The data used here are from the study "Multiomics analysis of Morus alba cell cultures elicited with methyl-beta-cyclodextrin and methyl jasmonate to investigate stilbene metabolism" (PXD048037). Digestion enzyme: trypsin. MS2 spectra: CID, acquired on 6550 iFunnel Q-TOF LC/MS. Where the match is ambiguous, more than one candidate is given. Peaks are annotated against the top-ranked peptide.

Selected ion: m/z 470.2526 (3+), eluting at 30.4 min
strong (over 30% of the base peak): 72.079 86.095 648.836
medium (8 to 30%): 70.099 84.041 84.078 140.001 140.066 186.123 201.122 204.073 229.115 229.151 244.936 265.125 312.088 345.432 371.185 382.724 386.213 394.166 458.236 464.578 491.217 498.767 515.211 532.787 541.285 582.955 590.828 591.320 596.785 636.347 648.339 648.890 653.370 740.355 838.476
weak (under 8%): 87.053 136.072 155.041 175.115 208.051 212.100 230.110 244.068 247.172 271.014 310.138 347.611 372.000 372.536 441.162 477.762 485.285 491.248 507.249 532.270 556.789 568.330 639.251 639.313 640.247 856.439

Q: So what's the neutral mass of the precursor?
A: It comes to 1407.736 Da, via (m/z − 1.00728) × 3.

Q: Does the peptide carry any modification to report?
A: Nope.

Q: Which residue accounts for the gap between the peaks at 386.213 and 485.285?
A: It works out to 99.072, which fits valine (V) (residue mass 99.068).

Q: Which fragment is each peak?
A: 72.079 [immonium V] | 86.095 [immonium L/I] | 186.123 [internal GK] | 201.122 [a2+] | 212.100 [internal PN] | 229.115 [b2+] | 382.724 [y7-NH3++] | 386.213 [y3+] | 464.578 [precursor-NH3+++] | 485.285 [y4+] | 532.787 [y10-NH3++] | 541.285 [y10++] | 590.828 [y11++] | 636.347 [y6-NH3+] | 648.339 [y12++] | 648.836 [y12++ M+1] | 653.370 [y6+] | 838.476 [y8+]

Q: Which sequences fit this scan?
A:
1. IDVENGKPAVPNR (90%)

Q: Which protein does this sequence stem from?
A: Phenylalanine ammonia-lyase (PAL1, A0A0M4KXK5), residues 645 to 657 (shared; other genes: 2).

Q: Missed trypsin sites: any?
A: There are none.